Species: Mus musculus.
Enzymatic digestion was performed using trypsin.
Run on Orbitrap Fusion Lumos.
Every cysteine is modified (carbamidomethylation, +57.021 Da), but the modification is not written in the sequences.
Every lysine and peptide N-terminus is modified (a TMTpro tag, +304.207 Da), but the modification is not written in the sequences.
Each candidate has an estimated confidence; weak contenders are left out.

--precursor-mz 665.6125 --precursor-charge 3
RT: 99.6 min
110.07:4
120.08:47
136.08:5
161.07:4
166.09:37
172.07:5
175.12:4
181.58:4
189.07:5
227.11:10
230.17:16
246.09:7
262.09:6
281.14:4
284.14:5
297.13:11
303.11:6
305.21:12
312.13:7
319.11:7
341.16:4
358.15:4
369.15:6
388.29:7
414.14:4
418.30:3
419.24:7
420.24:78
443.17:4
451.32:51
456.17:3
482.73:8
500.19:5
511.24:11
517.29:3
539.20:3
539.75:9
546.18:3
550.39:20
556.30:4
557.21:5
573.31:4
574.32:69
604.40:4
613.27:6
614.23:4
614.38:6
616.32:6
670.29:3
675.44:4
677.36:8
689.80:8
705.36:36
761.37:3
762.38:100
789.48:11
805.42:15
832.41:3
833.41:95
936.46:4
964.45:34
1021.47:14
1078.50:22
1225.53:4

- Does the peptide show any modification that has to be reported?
  Yes, list oxidation on M10.

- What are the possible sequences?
  1. DPGMGAMGGM(ox)GGGMGGGMF (very strong)

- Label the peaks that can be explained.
  y1 166.09 | y2 297.13 | b1 420.24 | b2 517.29 | b3 574.32 | b4 705.36 | b5 762.38 | b6 833.41 | b7 964.45 | b8 1021.47 | b9 1078.50 | b10 1225.53 | b3-H2O 556.30 | a4 677.36 | a6 805.42 | a7 936.46 | GM-CO internal 161.07 | GGG internal 172.07 | GM internal 189.07 | GMG internal 246.09 | GGM(ox) internal 262.09 | GGGM internal 303.11 | GGM(ox)G internal 319.11 | imm. F 120.08 | cleaved tag 305.21